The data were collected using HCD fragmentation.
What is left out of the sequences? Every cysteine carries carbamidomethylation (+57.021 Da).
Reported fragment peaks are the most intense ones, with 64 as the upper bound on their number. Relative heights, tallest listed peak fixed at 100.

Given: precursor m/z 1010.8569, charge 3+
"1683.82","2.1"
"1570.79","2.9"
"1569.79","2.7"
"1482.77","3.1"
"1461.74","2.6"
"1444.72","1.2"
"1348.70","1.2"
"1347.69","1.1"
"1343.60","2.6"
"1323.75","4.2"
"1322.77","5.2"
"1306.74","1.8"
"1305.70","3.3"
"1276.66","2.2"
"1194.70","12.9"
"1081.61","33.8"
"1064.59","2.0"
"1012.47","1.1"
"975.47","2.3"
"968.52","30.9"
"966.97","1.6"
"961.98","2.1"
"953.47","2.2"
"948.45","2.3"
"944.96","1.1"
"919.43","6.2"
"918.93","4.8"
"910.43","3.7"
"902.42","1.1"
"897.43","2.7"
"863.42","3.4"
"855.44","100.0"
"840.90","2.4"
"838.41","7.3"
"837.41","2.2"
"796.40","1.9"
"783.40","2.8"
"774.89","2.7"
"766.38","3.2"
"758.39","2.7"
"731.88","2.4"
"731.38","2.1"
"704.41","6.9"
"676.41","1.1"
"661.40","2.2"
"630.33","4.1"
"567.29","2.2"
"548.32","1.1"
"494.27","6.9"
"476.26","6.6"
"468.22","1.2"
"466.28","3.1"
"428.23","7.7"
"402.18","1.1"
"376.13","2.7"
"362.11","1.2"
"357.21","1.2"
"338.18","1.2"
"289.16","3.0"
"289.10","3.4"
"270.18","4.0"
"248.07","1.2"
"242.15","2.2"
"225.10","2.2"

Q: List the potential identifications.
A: (carb)-ILSHPIKNTNDANSCQIIIPQNQVNR
Confidence: 99%

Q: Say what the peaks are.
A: 225.10 int(SH) | 242.15 int(QI) | 248.07 int(SC) | 270.18 b2 | 289.10 int(CQ) | 289.16 y2 | 338.18 int(LSH) | 357.21 b3 | 362.11 int(NSC) | 376.13 int(SCQ) | 402.18 int(CQI) | 428.23 y7^2 | 466.28 a4 | 468.22 int(PQNQ) | 476.26 b4-18 | 494.27 b4 | 567.29 int(PQNQV) | 630.33 y5 | 676.41 a6 | 704.41 b6 | 731.38 b13^2 | 731.88 b13^2 13C | 758.39 y6 | 766.38 b14-17^2 | 774.89 b14^2 | 838.41 y7-17 | 855.44 y7 | 910.43 b16-17^2 | 918.93 b16^2 | 919.43 b16^2 13C | 966.97 b17-17^2 | 968.52 y8 | 975.47 b17^2 | 1064.59 y9-17 | 1081.61 y9 | 1194.70 y10 | 1276.66 b11 | 1305.70 y11-17 | 1322.77 y11 | 1347.69 b12 | 1348.70 b12 13C | 1444.72 b13-17 | 1461.74 b13 | 1482.77 y12 | 1569.79 y13 | 1570.79 y13 13C